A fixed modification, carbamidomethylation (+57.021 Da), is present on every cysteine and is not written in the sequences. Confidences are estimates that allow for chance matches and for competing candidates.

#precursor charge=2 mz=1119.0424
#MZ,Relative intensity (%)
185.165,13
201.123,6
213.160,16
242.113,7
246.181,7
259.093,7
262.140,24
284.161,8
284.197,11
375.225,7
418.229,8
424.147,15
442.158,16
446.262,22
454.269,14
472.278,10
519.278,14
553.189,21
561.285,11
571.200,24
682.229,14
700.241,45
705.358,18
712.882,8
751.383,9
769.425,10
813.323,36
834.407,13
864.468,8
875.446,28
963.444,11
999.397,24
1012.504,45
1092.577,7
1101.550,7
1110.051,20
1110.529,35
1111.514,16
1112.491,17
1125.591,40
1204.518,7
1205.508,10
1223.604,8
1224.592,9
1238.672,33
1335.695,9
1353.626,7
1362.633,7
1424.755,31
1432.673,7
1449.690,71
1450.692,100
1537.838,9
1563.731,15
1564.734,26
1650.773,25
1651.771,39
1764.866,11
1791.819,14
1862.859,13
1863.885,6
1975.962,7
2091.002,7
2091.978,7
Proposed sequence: (-17.03)-QDNTEELWLLHSNIDAIDK [0.99]
Mods: cyclisation to pyroglutamate on the N-terminus; Molecular formula: C98H149N25O35; Mass error: +2.4 ppm; Matched intensity: 49%; Bonds covered: 12 of 18; From protein: Myotubularin-related protein 9 (MTMR9, Q96QG7); Location: 42-60; Taxon: Homo sapiens; Neutral mass: 2236.070 Da
Fragment ions: y2 262.140; y3 375.225; y4 446.262; y5 561.285; y8 875.446; y9 1012.504; y10 1125.591; y11 1238.672; y12 1424.755; y12 2+ 712.882; y13 1537.838; y13 2+ 769.425; b4 442.158; b5 571.200; b6 700.241; b7 813.323; b8 999.397; b9 1112.491; b11 1362.633; b15 1791.819; b16 1862.859; b17 1975.962; b4-H2O 424.147; b5-H2O 553.189; b6-H2O 682.229; parent-NH3 2+ 1110.529; int(EE) 259.093

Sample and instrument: The sample analysed here came from Homo sapiens. Peptides were generated by digestion with trypsin. Fragmentation | HCD.